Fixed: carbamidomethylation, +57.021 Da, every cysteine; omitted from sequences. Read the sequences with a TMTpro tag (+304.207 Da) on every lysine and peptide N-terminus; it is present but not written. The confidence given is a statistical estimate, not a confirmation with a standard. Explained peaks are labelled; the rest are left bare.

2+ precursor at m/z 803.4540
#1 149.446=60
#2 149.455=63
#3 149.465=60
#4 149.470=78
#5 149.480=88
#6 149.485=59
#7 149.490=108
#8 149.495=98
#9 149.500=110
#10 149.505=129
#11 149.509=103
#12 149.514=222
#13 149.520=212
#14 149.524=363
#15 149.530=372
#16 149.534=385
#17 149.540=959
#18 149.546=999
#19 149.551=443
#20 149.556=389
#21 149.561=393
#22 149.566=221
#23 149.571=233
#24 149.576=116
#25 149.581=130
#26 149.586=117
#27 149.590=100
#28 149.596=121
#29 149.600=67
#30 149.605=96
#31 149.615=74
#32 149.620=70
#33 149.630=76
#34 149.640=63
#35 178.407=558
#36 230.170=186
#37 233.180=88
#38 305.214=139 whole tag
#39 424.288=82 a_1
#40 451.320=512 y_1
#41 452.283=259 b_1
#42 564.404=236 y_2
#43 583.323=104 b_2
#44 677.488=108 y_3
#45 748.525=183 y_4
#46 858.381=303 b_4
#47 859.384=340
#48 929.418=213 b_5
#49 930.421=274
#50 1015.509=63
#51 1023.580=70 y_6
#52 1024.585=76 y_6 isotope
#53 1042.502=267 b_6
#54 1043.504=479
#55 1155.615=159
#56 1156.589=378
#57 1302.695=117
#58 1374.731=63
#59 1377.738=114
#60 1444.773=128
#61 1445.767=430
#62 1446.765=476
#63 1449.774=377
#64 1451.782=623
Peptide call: FMCDALIK
Posterior probability: 99%
Alternative assignments: none found
Theoretical neutral mass: 1604.8916 Da; Precursor error: +1.2 ppm; Matched intensity: 18%; Cleavages seen: 6 of 7; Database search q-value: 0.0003; Source protein: Importin-5 (IPO5, O00410); Location: 748-755; Taxon: Homo sapiens; Observed mass: 1604.893 Da; Cleavage: one end was not made by the enzyme

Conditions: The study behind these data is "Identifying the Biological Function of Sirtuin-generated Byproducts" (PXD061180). The sample under study is from Homo sapiens. Sample conditions: strain: HCT116; material: cell lysate; extract: soluble fraction after 48-58 °C heat gradient; multiplexed treatments: water control, O-acetyl-ADP-ribose, ADP-ribose, nicotinamide, NAD, AMP (1 mM each). The sample was digested using trypsin. Fragmentation was carried out by HCD, with Orbitrap Fusion Lumos as the instrument.